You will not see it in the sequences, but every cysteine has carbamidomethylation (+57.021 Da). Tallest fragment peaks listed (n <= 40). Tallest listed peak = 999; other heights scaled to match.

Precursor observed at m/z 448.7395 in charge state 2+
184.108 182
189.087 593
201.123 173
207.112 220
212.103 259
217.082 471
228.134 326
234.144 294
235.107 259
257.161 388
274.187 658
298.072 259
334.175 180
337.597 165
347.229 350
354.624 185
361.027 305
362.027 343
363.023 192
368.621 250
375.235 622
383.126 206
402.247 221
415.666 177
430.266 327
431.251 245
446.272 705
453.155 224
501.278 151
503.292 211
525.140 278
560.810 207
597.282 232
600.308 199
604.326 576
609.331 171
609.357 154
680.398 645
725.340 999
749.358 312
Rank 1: SEAYVLSK - fairly high, 95%
Modified residues: none
Formula: C40H65N9O14
Calculated mass: 895.4651 Da
Precursor mass error: -0.7 ppm
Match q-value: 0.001
Species: Chaetomium thermophilum
Precursor neutral mass: 895.464 Da
Order not fixed by the main ion series: S1-E2, Y4-V5, S7-K8
Peaks accounted for:
y2: 234.14
y3: 347.23
y5: 609.36
y6: 680.40
b2: 217.08
a2: 189.09

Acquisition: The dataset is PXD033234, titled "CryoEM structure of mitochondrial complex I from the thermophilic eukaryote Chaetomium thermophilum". The sample under study is from Thermochaetoides thermophila. Recorded for this sample: material: purified mitochondrial complex I. Digestion was done with trypsin. The instrument was Orbitrap Fusion Lumos, and the fragmentation method was HCD.